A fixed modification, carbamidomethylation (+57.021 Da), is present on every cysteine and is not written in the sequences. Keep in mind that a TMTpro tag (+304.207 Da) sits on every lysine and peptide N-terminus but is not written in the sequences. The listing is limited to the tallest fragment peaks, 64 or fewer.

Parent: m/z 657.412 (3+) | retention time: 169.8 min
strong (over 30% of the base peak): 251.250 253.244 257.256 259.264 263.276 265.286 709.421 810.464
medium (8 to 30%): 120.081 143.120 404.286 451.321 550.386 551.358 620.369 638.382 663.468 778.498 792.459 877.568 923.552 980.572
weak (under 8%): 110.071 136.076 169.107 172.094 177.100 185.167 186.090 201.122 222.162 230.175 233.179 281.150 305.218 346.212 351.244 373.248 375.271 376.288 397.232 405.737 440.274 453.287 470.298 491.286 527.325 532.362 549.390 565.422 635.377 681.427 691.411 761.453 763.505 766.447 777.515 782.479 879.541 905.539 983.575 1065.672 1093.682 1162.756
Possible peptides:
  VFSATLGLVDIVK (99%)
Monoisotopic mass: 1969.2109 Da
Bonds covered: 12 of 12
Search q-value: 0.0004
Neutral mass: 1969.214 Da
Stretches of unproven order: none
Fragment assignments: immonium F at 120.08, a1 at 376.29, b1 at 404.29, y1 at 451.32, y2 at 550.39, b2 at 551.36, b3-H2O at 620.37, b3 at 638.38, y3 at 663.47, a4 at 681.43, b4-H2O at 691.41, b4 at 709.42, y4 at 778.50, b5-H2O at 792.46, b5 at 810.46, y5 at 877.57, b6-H2O at 905.54, b6 at 923.55, b7 at 980.57

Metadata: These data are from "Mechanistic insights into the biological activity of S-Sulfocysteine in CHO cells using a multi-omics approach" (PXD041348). Organism(s): Cricetulus griseus. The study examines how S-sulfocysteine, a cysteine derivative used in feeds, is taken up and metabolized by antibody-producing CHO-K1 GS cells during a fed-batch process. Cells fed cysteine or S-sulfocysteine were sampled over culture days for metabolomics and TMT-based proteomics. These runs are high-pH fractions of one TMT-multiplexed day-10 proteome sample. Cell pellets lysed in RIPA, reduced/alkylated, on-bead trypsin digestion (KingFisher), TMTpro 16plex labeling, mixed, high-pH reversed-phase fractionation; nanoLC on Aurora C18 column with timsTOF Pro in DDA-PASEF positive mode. Experimental condition: run type: fraction series; strain: CHO-K1 GS; material: cells; extract: tryptic peptides, high pH reversed-phase fraction; fraction: fraction 1. Peptides were produced with trypsin as the protease. Tandem mass spectra were obtained on timsTOF Pro.